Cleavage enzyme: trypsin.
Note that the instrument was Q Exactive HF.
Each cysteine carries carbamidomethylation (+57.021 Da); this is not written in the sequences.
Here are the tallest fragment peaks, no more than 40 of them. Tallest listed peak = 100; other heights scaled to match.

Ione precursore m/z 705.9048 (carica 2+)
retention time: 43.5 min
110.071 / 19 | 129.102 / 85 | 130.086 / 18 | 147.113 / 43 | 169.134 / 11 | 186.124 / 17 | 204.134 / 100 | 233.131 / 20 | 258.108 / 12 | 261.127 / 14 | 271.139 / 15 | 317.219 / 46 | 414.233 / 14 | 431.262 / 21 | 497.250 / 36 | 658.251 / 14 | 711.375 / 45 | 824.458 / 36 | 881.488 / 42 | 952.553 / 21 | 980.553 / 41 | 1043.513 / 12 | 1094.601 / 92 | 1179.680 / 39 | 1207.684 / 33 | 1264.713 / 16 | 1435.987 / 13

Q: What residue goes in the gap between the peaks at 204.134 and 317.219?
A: The spacing comes out at 113.085. That corresponds to leucine or isoleucine (L/I), residue mass 113.084.

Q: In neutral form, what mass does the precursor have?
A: In daltons, 1409.795, from (m/z − 1.00728) × 2.

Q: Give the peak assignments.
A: 147.113 = y1, 204.134 = y2, 317.219 = y3, 431.262 = y4, 497.250 = b5, 711.375 = b7, 824.458 = b8, 881.488 = b9, 980.553 = b10, 1094.601 = b11, 1207.684 = b12, 1264.713 = b13, 129.102 = y1-H2O, 130.086 = y1-NH3, 186.124 = y2-H2O, 414.233 = y4-NH3, 1179.680 = y12-H2O, 952.553 = a10, 271.139 = internal GVN

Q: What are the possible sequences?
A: RGAPDTIIGVNIGK [0.99]

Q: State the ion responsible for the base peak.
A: Ion: y2. m/z: 204.134. Corresponds to the last 2 residues (GK), charge 1+.

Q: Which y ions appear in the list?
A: y1, y2, y3 and y4.

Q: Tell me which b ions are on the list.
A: b5, b7, b8, b9, b10, b11, b12 and b13.